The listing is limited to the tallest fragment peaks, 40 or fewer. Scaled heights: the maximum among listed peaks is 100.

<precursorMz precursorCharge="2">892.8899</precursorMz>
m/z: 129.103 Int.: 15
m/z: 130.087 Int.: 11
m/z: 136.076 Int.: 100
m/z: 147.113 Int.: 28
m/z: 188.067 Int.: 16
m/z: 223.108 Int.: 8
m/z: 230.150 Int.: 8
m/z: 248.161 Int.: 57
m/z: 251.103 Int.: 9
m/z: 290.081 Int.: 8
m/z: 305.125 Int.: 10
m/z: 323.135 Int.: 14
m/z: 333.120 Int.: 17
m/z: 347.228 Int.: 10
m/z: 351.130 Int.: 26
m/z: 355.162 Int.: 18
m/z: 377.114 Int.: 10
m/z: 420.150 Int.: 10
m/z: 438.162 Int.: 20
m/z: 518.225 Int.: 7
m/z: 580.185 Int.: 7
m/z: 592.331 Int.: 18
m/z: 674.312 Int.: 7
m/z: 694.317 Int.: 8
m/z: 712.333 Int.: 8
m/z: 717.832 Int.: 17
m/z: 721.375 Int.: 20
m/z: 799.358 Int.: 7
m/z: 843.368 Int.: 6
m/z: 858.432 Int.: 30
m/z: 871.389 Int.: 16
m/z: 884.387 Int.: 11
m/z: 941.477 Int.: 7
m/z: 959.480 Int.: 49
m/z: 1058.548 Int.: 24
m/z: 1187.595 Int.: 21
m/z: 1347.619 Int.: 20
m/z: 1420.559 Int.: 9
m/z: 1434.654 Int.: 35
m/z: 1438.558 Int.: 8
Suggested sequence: [Carbamyl]-GSYSC[Carbamidomethyl]EVTHEGSTVTK (confidence 85%); else something unlisted (confidence 15%)
Modifications: carbamylation on the N-terminus and carbamidomethylation on C5
Error: -1.7 ppm
Bond coverage: 12 of 15
Precursor neutral mass: 1783.765 Da
Order not shown by the fragments: G1-S2, G11-T13
Ions assigned: 129.103 (y(1)-H2O), 130.087 (y(1)-NH3), 136.076 (Imm-Y), 147.113 (y(1)), 188.067 (b(2)), 223.108 (SY-CO internal), 230.150 (y(2)-H2O), 248.161 (y(2)), 251.103 (SY internal), 290.081 (C[Carbamidomethyl]E internal), 323.135 (a(3)), 333.120 (b(3)-H2O), 347.228 (y(3)), 351.130 (b(3)), 377.114 (SC[Carbamidomethyl]E internal), 420.150 (b(4)-H2O), 438.162 (b(4)), 580.185 (b(5)-H2O), 592.331 (y(6)), 674.312 (y(12)²⁺), 717.832 (y(13)²⁺), 721.375 (y(7)), 799.358 (y(14)²⁺), 858.432 (y(8)), 884.387 (precursor-NH3²⁺), 941.477 (y(9)-H2O), 959.480 (y(9)), 1058.548 (y(10)), 1187.595 (y(11)), 1347.619 (y(12)), 1434.654 (y(13)), 1438.558 (b(13))

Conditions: Digest: trypsin. Analysis was carried out on LTQ Orbitrap Elite.